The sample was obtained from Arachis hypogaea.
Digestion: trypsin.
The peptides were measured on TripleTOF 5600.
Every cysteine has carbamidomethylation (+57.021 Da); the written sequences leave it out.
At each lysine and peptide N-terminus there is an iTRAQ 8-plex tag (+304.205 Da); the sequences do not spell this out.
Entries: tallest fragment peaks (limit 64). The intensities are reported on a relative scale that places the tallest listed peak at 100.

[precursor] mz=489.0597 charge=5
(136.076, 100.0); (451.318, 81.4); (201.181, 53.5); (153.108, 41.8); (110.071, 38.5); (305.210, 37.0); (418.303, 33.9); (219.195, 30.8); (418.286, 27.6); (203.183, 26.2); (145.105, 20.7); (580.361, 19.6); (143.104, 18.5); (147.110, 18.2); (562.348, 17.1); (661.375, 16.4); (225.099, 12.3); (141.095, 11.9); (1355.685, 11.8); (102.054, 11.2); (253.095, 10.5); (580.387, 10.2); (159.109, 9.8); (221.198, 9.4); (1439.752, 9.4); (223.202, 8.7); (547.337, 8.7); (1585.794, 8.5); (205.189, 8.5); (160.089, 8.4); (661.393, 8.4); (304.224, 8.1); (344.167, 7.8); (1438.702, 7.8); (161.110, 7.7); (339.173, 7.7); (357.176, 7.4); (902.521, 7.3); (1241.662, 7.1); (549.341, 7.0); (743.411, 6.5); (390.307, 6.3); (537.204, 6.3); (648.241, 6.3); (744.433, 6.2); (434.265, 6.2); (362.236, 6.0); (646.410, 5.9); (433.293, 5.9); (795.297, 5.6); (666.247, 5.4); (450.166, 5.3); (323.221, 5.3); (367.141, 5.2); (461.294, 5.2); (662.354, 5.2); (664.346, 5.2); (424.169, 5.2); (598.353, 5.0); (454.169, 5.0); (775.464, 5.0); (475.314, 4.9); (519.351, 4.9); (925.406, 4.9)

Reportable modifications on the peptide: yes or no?
No modifications to list.

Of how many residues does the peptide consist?
15 amino acid residues.

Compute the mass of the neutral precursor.
The m/z less the proton mass (1.00728), all multiplied by 5, is 2440.262 Da.

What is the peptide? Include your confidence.
IENLQSHDNTEIYEK - high, 99%

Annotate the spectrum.
Y immonium: 136.076
y1: 451.318
H immonium: 110.071
tag ion: 305.210
b1: 418.303
y2: 580.361
y2-H2O: 562.348
b3: 661.375
SH internal: 225.099
b9: 1355.685
E immonium: 102.054
HD internal: 253.095
b2: 547.337
b11: 1585.794
b10-H2O: 1438.702
ENL internal: 357.176
b5: 902.521
b8: 1241.662
y3: 743.411
a1: 390.307
SHDN internal: 454.169
a2: 519.351

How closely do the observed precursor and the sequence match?
The computed m/z is 489.0612; the error is therefore -3.0 ppm.

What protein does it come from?
IBB domain-containing protein (Ahy_A09g044801, A0A445BKU3), residues 473 to 487; the same sequence is also encoded elsewhere (other genes: 5).

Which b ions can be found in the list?
b1, b2, b3, b5, b8, b9 and b11.

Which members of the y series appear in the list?
y1, y2 and y3.